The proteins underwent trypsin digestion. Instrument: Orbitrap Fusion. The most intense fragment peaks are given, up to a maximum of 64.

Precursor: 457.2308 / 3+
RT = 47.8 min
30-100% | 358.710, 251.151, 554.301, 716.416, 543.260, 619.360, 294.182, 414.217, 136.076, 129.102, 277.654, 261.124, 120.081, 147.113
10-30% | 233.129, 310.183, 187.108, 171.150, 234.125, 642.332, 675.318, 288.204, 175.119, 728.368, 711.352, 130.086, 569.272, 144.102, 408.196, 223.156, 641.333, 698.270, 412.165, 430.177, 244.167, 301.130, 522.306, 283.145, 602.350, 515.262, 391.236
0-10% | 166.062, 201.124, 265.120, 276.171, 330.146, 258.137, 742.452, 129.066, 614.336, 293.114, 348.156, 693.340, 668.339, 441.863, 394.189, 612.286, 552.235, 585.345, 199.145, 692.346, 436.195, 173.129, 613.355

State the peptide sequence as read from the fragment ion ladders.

The precursor, m/z 457.2308 with charge state 3+, has neutral mass 1368.671 Da.

Starting from water plus a proton (19.018), the y series reads from the C-terminus:
y1 147.113: +128.095 = K
y2 294.182: +147.069 = F
y4 554.301: +260.119 = a mass that would fit L/I + M(+15.99), or P + Y
y5 641.333: +87.032 = S
y6 728.368: +87.035 = S
What is left from the last y ion to MH+: 641.31 = a gap of unknown composition

b ions: N-terminus first, starting mass one proton (1.007):
b2 251.151: +250.144 = a mass that would fit H + L/I
b3 414.217: +163.066 = Y
b4 543.260: +129.043 = E
b5 642.332: +99.072 = V

Result: [gap 250.144]YEVSS[gap 260.119]FK, incomplete where a mass is shown.

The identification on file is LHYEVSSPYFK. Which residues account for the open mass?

- LH: calculated 250.143, observed 250.144
- PY: calculated 260.116, observed 260.119
Its calculated mass is 1368.671 Da, and the precursor gives 1368.671.

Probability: 99%
Annotated peaks: {"y(1) +K": 147.11, "y(2) +F": 294.18, "y(4) +PY": 554.30, "y(4)^2": 277.65, "y(5) +S": 641.33, "y(6) +S": 728.37, "b(2) +LH": 251.15, "b(3) +Y": 414.22, "b(4) +E": 543.26, "b(5) +V": 642.33, "b(10)^2": 612.29, "y(1)-H2O": 129.10, "y(1)-NH3": 130.09, "y(2)-H2O": 276.17, "b(6)-H2O": 711.35, "a(2)": 223.16, "a(4)": 515.26, "a(5)": 614.34, "VS internal": 187.11, "PY-CO internal": 233.13, "PY internal": 261.12, "YE-CO internal": 265.12, "YE internal": 293.11, "HY internal": 301.13, "SPY-H2O internal": 330.15, "SPY internal": 348.16, "PYF internal": 408.20, "HYE-H2O internal": 412.17, "HYE internal": 430.18, "imm F": 120.08, "imm Y": 136.08}